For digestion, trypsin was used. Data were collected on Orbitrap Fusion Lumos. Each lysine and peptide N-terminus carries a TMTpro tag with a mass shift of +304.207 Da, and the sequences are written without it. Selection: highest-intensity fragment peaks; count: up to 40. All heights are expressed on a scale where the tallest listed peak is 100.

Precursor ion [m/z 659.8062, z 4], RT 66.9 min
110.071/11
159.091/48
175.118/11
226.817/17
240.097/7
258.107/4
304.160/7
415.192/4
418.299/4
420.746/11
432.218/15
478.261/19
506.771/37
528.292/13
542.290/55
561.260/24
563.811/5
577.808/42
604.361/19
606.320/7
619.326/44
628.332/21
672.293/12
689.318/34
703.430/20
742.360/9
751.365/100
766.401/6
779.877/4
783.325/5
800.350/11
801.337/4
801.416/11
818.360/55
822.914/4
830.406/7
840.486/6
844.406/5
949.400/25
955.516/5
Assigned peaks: 175.118 y1+, 304.160 y2+, 432.218 y3+, 561.260 y4+, 689.318 y5+, 818.360 y6+, 949.400 y7+, 418.299 b1+, 604.361 b3+, 703.430 b4+, 840.486 b5+, 420.746 b5++, 955.516 b6+, 478.261 b6++, 506.771 b7++, 542.290 b8++, 577.808 b9++, 628.332 b10++, 751.365 b12++, 844.406 b13++, 415.192 y3-NH3+, 672.293 y5-NH3+, 800.350 y6-H2O+, 801.337 y6-NH3+, 619.326 b10-H2O++, 742.360 b12-H2O++, 240.097 int. EQ-H2O, 258.107 int. EQ, 110.071 immonium H, 159.091 immonium W
Sequence: IGEVHDGAATMDWMEQEQER - 0.99
Molecular formula: C104[13C]7H171N29[15N]2O39S2 | Matched intensity: 89% | Bonds covered: 17 of 19 | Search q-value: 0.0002 | Precursor neutral mass: 2635.196 Da | Order not shown by the fragments: G2-E3, M11-D12